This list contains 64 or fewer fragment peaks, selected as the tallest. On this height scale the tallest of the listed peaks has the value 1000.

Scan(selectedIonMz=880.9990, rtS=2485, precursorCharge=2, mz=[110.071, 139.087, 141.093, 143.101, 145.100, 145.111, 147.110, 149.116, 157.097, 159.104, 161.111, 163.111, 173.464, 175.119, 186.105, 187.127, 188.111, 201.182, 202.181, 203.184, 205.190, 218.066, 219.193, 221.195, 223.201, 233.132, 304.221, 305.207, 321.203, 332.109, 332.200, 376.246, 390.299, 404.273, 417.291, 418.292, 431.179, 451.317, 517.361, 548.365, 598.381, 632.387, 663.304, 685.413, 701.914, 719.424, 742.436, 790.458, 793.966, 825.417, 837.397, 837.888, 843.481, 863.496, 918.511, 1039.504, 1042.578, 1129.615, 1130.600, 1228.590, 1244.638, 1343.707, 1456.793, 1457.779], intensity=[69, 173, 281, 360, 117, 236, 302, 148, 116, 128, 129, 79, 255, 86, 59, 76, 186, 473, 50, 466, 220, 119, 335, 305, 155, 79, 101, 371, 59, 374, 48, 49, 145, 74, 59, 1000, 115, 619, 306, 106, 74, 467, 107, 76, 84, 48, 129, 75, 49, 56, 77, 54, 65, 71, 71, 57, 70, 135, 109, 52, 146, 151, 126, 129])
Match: [iTRAQ8plex]-IVN[Deamidated]SAQTGSFK[iTRAQ8plex]
Confidence: 99%
Mods: an iTRAQ 8-plex tag on the N-terminus, deamidation on N3 and an iTRAQ 8-plex tag on K11; Molecular formula: C64[13C]14H129N19[15N]2O24; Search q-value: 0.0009; Observed mass: 1759.983 Da; Stretches of unproven order: none
Interpreted peaks: a1 (390.299); b1 (418.292); y1 (451.317); b2 (517.361); y2 (598.381); b3 (632.387); y3 (685.413); b4 (719.424); y4 (742.436); b5 (790.458); y5 (843.481); b6 (918.511); y7 (1042.578); y8 (1129.615); y9 (1244.638); y10 (1343.707)

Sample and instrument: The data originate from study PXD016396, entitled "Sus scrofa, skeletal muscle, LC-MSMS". The sample material stems from Sus scrofa domesticus. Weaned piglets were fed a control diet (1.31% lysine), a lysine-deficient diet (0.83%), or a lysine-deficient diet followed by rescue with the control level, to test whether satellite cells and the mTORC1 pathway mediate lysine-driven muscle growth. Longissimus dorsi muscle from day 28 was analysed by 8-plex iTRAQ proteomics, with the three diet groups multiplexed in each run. Experimental condition: run type: fraction series; strain: Duroc x Landrace x Large White crossbred; material: longissimus dorsi skeletal muscle; multiplexed diets: control (1.31% lysine), lysine deficiency (0.83% lysine), lysine rescue, pooled reference; fraction: 14. Proteins were proteolysed with trypsin. For these measurements the instrument was Orbitrap Fusion and fragmentation was done by HCD.